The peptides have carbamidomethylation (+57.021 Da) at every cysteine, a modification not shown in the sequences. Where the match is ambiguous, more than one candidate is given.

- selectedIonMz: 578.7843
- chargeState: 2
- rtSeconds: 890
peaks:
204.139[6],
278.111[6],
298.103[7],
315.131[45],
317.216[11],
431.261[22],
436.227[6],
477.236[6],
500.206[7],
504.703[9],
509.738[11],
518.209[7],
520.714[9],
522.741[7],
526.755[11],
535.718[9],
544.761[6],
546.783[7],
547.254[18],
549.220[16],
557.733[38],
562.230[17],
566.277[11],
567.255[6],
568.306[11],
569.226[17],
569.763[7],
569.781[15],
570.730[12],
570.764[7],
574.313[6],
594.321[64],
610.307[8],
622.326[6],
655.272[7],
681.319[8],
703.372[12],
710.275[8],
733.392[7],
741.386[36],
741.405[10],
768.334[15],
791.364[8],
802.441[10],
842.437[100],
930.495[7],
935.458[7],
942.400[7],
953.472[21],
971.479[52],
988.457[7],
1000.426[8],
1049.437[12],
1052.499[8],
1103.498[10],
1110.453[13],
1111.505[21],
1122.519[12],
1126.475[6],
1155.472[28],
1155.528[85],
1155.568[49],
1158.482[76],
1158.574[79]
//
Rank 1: NAETFYNLGK (prob. 99%)
PTMs: none | Theoretical neutral mass: 1155.5560 Da | Bond coverage: 6 of 9 | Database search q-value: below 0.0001 | Organism: Akkermansia muciniphila
Annotated peaks: {"317.216": "y3+ +LGK", "431.261": "y4+ +N", "594.321": "y5+ +Y", "741.386": "y6+ +F", "842.437": "y7+ +T", "971.479": "y8+ +E", "315.131": "b3+ +NAE", "953.472": "y8-H2O+", "477.236": "y8-H2O++", "298.103": "b3-NH3+", "569.781": "precursor-H2O++"}

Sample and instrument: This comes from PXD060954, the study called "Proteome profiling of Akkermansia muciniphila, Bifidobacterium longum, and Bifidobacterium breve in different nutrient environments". organism=Akkermansia muciniphila ATCC BAA-835. Sample details: strain: ATCC BAA-835; treatment: monoculture; medium: BHI base medium; material: cell pellet; time: 24 h. The digest was prepared with trypsin. Analysis was carried out on timsTOF Pro.